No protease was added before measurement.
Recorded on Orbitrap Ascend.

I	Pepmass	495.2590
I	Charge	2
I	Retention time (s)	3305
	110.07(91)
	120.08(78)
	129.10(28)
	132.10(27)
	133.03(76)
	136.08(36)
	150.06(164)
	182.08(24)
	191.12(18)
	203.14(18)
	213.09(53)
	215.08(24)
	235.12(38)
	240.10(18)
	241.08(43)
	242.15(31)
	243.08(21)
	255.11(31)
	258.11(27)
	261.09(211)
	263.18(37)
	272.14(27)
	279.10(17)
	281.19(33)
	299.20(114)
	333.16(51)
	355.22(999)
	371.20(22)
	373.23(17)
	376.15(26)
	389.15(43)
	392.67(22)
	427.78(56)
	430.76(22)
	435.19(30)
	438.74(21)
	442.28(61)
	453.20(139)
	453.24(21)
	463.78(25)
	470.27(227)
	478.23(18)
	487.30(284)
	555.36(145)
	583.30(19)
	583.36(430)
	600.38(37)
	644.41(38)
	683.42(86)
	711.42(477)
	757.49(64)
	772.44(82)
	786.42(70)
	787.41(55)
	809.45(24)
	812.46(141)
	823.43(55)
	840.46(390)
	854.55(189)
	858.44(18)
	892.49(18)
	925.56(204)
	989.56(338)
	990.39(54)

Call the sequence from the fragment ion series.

The precursor at m/z 495.2590 with charge 2+ has a neutral mass of 988.503 Da.

b series (read from the N-terminus; start 1.007, a proton):
b2 272.14: +271.13 = a gap (could be D + R, in either order)
b3 371.20: +99.06 = V
b4 470.27: +99.07 = V
b5 583.36: +113.09 = L/I
b6 711.42: +128.06 = Q
b7 840.46: +129.04 = E
Last b -> MH+ - H2O (whole peptide): 131.04 = M

Reading, N- to C-terminus: [271.13]VVLQEM (unresolved stretches are given as masses). Each L may be isoleucine.

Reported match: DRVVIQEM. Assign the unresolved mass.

271.13: DR, 271.128 by calculation
The peptide's calculated mass is 988.501 Da.

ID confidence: 99%
Fragment annotation:
m/z 150.06: y1
m/z 255.11: b2-17
m/z 261.09: y2-18
m/z 272.14: b2
m/z 279.10: y2
m/z 371.20: b3
m/z 389.15: y3-18
m/z 442.28: a4
m/z 453.24: b4-17
m/z 470.27: b4
m/z 555.36: a5
m/z 583.36: b5
m/z 683.42: a6
m/z 711.42: b6
m/z 812.46: a7
m/z 823.43: b7-17
m/z 840.46: b7